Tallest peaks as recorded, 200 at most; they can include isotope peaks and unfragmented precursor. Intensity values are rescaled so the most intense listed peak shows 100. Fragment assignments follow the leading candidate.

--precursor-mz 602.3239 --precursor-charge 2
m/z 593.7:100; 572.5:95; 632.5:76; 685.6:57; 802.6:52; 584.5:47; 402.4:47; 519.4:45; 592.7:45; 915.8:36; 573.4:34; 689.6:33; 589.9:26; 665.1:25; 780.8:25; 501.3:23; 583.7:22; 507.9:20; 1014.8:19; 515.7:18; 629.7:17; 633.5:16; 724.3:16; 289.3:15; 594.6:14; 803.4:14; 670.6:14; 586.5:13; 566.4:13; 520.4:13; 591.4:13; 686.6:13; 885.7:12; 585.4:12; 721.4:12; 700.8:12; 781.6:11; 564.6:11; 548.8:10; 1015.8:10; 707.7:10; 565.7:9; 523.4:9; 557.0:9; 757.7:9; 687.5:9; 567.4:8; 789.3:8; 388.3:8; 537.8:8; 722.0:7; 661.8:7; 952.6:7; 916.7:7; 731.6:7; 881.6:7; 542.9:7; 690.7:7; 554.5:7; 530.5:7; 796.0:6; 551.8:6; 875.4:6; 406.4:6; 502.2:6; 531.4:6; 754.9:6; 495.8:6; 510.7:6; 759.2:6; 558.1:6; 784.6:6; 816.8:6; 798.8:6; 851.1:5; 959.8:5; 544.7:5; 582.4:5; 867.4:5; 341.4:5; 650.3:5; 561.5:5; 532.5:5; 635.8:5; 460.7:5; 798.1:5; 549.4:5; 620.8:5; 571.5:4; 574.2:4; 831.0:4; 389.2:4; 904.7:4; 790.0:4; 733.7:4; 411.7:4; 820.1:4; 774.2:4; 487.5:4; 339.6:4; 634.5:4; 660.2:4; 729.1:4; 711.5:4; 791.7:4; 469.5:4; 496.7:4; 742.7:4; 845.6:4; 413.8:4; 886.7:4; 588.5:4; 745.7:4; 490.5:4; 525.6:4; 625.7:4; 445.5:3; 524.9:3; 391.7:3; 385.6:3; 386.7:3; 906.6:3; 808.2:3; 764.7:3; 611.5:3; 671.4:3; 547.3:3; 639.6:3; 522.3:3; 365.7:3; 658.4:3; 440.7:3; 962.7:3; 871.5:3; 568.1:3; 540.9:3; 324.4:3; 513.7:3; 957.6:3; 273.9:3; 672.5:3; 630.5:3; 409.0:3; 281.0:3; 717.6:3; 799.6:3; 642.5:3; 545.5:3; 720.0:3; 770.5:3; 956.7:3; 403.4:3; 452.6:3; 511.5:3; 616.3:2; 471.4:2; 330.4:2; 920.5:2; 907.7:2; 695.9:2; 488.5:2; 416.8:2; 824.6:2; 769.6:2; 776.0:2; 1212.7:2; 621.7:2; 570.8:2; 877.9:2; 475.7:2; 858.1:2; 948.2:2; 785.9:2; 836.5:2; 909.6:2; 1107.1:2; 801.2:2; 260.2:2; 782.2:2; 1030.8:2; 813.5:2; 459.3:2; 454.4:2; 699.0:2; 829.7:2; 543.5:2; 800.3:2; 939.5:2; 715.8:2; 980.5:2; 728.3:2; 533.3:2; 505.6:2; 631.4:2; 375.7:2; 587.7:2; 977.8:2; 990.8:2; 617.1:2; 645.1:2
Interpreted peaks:
289.3 → y2
402.4 → y3
572.5 → y5
685.6 → y6
885.7 → y8
1014.8 → y9
519.4 → b4
632.5 → b5
689.6 → b6
802.6 → b7
915.8 → b8
388.3 → b3-H2O
501.3 → b4-H2O
784.6 → b7-H2O
593.7 → precursor-H2O^2
403.4 → y3 M+1
502.2 → b4-H2O M+1
520.4 → b4 M+1
573.4 → y5 M+1
633.5 → b5 M+1
686.6 → y6 M+1
690.7 → b6 M+1
803.4 → b7 M+1
886.7 → y8 M+1
916.7 → b8 M+1
1015.8 → y9 M+1
Top hit: (ac)-M(ox)ESLIGLINR [very strong]
Modifications: acetylation on the N-terminus and oxidation on M1 | Share of listed intensity explained: 43% | Precursor neutral mass: 1202.633 Da

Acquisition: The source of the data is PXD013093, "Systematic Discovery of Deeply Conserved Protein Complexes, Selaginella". Sample: Selaginella moellendorffii. For digestion, trypsin was used. The instrument was Orbitrap Fusion Lumos. Fragment masses are of low resolution, good to about 0.5 m/z.